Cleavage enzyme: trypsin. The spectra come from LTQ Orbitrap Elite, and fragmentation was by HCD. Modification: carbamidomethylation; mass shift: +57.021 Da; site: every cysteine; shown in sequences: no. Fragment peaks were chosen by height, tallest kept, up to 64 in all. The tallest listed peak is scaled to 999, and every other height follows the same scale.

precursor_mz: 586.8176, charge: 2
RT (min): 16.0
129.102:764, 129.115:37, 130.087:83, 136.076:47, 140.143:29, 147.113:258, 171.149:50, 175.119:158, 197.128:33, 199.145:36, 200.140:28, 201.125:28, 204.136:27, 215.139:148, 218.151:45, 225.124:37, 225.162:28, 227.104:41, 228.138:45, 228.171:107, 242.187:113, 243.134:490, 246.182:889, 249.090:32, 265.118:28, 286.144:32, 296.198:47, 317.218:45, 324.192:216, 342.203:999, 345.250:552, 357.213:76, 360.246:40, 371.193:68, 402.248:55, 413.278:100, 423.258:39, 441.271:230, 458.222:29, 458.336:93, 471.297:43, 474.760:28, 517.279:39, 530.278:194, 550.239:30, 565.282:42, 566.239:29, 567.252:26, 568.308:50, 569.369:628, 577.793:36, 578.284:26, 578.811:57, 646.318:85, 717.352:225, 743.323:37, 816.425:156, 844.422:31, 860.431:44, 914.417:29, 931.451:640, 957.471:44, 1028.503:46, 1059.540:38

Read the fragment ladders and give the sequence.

Since the precursor at m/z 586.8176 has charge 2+, its neutral mass is 1171.621 Da.

y ladder from the C-terminus, baseline water + proton = 19.018:
y1 175.119: +156.101 = R
y3 402.248: +227.129 = perhaps A + R, or L/I + N, or Q + V (order unknown)
y4 517.279: +115.031 = D
y5 646.318: +129.039 = E
y6 717.352: +71.034 = A
y7 816.425: +99.073 = V
y8 931.451: +115.026 = D
y9 1059.540: +128.089 = K
End of the y ladder to MH+: 113.09 = L/I

b ladder, starting at 1.007 for a proton, read from the N-terminus:
b2 242.187: +241.180 = perhaps K + L/I (order unknown)
b3 357.213: +115.026 = D

Sequence with mass gaps: LKDVAED{227.129}R. Each L may be isoleucine.

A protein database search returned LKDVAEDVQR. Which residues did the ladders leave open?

The gap of 227.129 is VQ, calculated 227.127.
Its calculated mass is 1171.620 Da, and the precursor gives 1171.621.

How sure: very high, 99%
Fragment ions:
129.115 imm(R)
175.119 y1
225.162 b2-NH3
242.187 b2
357.213 b3
402.248 y3
517.279 y4
530.278 y9++
646.318 y5
717.352 y6
816.425 y7
914.417 y8-NH3
931.451 y8
1059.540 y9